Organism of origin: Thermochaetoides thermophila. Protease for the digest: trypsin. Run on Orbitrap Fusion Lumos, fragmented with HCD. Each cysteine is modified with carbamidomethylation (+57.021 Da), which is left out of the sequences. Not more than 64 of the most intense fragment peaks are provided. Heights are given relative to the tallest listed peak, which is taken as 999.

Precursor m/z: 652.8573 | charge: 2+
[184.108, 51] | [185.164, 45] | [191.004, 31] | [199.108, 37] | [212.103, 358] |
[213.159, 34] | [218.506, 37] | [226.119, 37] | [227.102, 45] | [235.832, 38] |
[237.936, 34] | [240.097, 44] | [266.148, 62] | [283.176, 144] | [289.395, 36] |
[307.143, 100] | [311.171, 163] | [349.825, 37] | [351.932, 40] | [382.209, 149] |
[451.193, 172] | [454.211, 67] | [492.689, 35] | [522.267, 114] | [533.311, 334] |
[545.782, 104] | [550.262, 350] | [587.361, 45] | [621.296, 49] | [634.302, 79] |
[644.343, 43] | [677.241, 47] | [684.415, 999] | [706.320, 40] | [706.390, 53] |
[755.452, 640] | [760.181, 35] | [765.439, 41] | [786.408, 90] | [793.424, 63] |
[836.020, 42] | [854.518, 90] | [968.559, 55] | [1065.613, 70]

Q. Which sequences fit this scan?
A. {"(pyro)-QQPNVAPGGGLKR": "confident, 99%"}

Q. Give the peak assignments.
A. 587.361 y6, 684.415 y7, 755.452 y8, 854.518 y9, 968.559 y10, 1065.613 y11, 533.311 y11 2+, 240.097 b2, 451.193 b4, 550.262 b5, 621.296 b6, 212.103 a2, 522.267 a5, 644.343 parent-NH3 2+, 226.119 int. QP, 311.171 int. PNV, 382.209 int. PNVA

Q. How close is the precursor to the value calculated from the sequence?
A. theoretical_mz=652.8571; error=+0.3 ppm.